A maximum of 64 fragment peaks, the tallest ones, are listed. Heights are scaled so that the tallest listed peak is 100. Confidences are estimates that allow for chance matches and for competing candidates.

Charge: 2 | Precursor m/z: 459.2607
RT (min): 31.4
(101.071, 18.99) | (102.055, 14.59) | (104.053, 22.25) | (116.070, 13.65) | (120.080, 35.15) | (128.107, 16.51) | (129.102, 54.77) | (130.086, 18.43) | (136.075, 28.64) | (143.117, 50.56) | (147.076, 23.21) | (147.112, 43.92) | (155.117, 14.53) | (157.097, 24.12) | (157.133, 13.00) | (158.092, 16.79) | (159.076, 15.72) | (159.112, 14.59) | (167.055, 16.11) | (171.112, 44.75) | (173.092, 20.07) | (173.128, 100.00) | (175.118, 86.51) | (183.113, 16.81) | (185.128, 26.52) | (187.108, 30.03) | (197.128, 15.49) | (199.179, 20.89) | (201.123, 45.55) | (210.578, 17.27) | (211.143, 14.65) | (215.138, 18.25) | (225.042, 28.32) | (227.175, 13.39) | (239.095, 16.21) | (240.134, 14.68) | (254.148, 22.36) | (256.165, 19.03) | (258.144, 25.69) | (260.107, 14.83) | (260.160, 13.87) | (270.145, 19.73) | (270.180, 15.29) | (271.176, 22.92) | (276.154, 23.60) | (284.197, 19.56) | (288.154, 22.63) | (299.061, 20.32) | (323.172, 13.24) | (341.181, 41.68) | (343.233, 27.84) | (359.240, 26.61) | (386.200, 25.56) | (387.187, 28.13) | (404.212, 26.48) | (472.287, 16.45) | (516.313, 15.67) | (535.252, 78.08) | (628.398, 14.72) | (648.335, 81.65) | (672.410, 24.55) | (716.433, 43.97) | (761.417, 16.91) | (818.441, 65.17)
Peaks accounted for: 147.112 -> y1, 276.154 -> y2, 404.212 -> y3, 535.252 -> y4, 648.335 -> y5, 761.417 -> y6, 818.441 -> y7, 157.097 -> b2, 270.180 -> b3, 130.086 -> y1-NH3, 258.144 -> y2-H2O, 386.200 -> y3-H2O, 387.187 -> y3-NH3, 129.102 -> a2, 284.197 -> internal-GII, 101.071 -> Q immonium, 102.055 -> E immonium, 104.053 -> M immonium
Best candidate: VGIIMQEK 99%
Formula: C40H72N10O12S | Precursor mass error: +1.8 ppm

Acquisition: Protease for the digest: trypsin. Analysis was carried out on Q Exactive HF-X.